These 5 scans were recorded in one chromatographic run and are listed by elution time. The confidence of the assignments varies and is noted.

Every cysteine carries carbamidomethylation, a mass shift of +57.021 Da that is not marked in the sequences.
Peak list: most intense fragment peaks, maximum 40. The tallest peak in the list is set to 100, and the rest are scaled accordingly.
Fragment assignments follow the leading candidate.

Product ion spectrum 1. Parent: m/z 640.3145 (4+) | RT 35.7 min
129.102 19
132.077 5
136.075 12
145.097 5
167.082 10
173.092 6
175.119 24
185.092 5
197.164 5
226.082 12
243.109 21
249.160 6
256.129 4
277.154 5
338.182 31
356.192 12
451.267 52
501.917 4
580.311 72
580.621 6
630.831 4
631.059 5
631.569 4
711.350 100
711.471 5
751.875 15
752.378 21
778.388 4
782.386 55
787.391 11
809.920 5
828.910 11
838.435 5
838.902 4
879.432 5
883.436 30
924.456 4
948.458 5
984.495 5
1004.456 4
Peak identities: 175.119: y1, 338.182: y2, 451.267: y3, 580.311: y4, 711.350: y5, 782.386: y6, 883.436: y7, 751.875: b14 2+, 787.391: b15 2+, 778.388: b15-H2O 2+, 828.910: b16-H2O 2+, 879.432: b17-H2O 2+, 145.097: int AT-CO, 173.092: int AT, 249.160: int LY-CO, 277.154: int LY, 136.075: imm. Y, 752.378: b14 2+ M+1
Possible peptides:
1. KIQVGQHGHSSVEDATTAMELYR with an M+1 precursor: 80%
2. KIQ(deam)VGQHGHSSVEDATTAMELYR: 5%
3. KIQVGQ(deam)HGHSSVEDATTAMELYR: 5%
Protein match: Apoptosis-enhancing nuclease (AEN, Q8WTP8)
Taxon: Homo sapiens
Observed mass: 2557.229 Da (M+1 peak)

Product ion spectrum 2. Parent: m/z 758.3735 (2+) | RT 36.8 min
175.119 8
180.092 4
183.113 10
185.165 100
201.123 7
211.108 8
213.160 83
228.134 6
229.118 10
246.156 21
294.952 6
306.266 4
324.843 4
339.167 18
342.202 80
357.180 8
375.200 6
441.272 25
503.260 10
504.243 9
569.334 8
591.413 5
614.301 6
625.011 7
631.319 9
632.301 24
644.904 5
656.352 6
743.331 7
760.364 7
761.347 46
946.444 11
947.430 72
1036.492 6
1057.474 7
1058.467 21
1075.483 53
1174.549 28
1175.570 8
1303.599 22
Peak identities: 175.119: y1, 246.156: y2, 375.200: y3, 503.260: y4, 632.301: y5, 761.347: y6, 947.430: y7, 1075.483: y8, 1174.549: y9, 1303.599: y10, 213.160: b2, 342.202: b3, 441.272: b4, 569.334: b5, 614.301: y5-H2O, 743.331: y6-H2O, 1057.474: y8-H2O, 1058.467: y8-NH3, 185.165: a2, 201.123: int VE-CO, 211.108: int VE-H2O, 228.134: int VQ, 229.118: int VE, 339.167: int EVQ-H2O, 357.180: int EVQ
Possible peptides:
1. LVEVQWEQ(deam)QEAR: 50%
2. LVEVQWEQQ(deam)EAR: 45%
The peaks do not settle the modification site.
Protein match: Apoptosis-enhancing nuclease (AEN, Q8WTP8)
Taxon: Homo sapiens
Observed mass: 1514.732 Da

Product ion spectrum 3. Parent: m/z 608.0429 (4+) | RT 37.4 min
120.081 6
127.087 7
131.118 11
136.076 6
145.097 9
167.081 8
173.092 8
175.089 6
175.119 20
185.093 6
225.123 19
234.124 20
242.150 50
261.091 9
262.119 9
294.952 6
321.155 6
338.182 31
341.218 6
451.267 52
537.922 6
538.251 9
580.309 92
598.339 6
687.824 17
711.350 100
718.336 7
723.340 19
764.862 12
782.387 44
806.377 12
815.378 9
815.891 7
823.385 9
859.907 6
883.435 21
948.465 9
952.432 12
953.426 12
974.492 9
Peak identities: 175.119: y1, 338.182: y2, 451.267: y3, 580.309: y4, 711.350: y5, 782.387: y6, 883.435: y7, 952.432: y17 2+, 242.150: b2, 341.218: b3, 687.824: b13 2+, 723.340: b14 2+, 859.907: b17 2+, 321.155: y2-NH3, 225.123: b2-NH3, 764.862: b15-H2O 2+, 815.378: b16-H2O 2+, 145.097: int AT-CO, 173.092: int AT, 261.091: int ME, 136.076: imm. Y
Possible peptides:
1. IQVGQHGHSSVEDATTAMELYR: 99%
PTMs: none
Precursor mass error: -0.7 ppm
Protein match: Apoptosis-enhancing nuclease (AEN, Q8WTP8)
Taxon: Homo sapiens
Observed mass: 2428.142 Da

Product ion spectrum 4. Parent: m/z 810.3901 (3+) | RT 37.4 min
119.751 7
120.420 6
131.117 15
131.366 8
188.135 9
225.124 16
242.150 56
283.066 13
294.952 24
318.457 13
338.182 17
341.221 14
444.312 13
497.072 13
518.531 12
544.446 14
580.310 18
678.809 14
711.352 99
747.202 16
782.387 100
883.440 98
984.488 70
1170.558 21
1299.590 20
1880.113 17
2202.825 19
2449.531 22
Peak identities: 338.182: y2, 580.310: y4, 711.352: y5, 782.387: y6, 883.440: y7, 984.488: y8, 1170.558: y10, 1299.590: y11, 242.150: b2, 341.221: b3, 225.124: b2-NH3, 678.809: b13-H2O 2+
Possible peptides:
1. IQVGQHGHSSVEDATTAMELYR: 90%
PTMs: none
Precursor mass error: +1.8 ppm
Protein match: Apoptosis-enhancing nuclease (AEN, Q8WTP8)
Taxon: Homo sapiens
Observed mass: 2428.148 Da

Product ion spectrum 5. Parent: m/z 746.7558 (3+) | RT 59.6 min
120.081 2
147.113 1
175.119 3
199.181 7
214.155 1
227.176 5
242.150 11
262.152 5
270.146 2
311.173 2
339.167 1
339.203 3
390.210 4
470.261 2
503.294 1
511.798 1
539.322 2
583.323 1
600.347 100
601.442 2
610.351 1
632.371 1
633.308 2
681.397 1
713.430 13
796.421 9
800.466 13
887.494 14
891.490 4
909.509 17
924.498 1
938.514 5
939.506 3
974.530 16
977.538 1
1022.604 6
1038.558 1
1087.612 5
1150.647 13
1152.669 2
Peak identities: 175.119: y1, 262.152: y2, 390.210: y3, 503.294: y4, 600.347: y5, 713.430: y6, 800.466: y7, 887.494: y8, 974.530: y9, 1087.612: y10, 977.538: y19 2+, 227.176: b2, 539.322: b6, 610.351: b7, 681.397: b8, 796.421: b9, 909.509: b10, 1150.647: b12, 583.323: y5-NH3, 891.490: b10-H2O, 199.181: a2, 214.155: int LQ-CO, 242.150: int LQ, 339.203: int PLQ, 470.261: int DILQ
Possible peptides:
1. LLGPSAAADILQLSSSLPLQSR with an M+1 precursor: 90%
PTMs: none
Protein match: E3 ubiquitin-protein ligase HUWE1 (HUWE1, Q7Z6Z7)
Taxon: Homo sapiens
Observed mass: 2237.246 Da (M+1 peak)

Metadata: The biological material was derived from Homo sapiens. The enzyme used for digestion was trypsin. Fragmentation mode: HCD.